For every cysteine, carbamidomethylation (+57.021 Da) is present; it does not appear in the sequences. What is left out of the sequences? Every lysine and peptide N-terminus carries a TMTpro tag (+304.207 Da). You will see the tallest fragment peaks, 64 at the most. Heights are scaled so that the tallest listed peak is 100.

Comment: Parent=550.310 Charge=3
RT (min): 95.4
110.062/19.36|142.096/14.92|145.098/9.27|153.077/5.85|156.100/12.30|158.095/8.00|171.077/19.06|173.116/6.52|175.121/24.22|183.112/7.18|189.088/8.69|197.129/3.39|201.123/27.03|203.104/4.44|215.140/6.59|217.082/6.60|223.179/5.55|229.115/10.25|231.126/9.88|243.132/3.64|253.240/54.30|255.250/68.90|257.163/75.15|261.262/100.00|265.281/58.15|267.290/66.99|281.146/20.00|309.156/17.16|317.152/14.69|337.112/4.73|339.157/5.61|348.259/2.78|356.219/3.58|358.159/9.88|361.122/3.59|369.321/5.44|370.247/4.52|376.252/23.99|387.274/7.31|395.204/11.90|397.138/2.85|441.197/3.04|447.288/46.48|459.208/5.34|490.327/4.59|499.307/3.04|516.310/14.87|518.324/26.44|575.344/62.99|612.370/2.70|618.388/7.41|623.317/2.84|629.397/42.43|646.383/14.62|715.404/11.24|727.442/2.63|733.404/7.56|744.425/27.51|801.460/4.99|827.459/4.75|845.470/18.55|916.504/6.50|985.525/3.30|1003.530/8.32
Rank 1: AAAGASATDLELVR (99%)
Chemical formula: C64[13C]7H122N18[15N]2O24
Monoisotopic mass: 1647.9116 Da
Backbone bonds with an ion: 12 of 13
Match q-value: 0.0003
Order not shown by the fragments: L12-V13
Identified fragments: 175.121 (y1), 387.274 (y3), 516.310 (y4), 629.397 (y5), 744.425 (y6), 845.470 (y7), 916.504 (y8), 1003.530 (y9), 376.252 (b1), 447.288 (b2), 518.324 (b3), 575.344 (b4), 646.383 (b5), 733.404 (b6), 158.095 (y1-NH3), 257.163 (y2-NH3), 370.247 (y3-NH3), 612.370 (y5-NH3), 827.459 (y7-H2O), 985.525 (y9-H2O), 715.404 (b6-H2O), 348.259 (a1), 490.327 (a3), 618.388 (a5), 189.088 (int TD-CO), 215.140 (int LE-CO), 217.082 (int TD), 243.132 (int LE), 356.219 (int LEL), 358.159 (int DLE), 459.208 (int TDLE)

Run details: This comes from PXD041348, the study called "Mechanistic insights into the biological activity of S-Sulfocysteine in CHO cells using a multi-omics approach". The material is from Cricetulus griseus. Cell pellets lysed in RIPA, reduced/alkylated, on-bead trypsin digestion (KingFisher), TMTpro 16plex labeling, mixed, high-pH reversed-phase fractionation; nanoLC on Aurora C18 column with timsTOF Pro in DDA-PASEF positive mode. The protein sample was treated with trypsin for digestion. Measured on timsTOF Pro.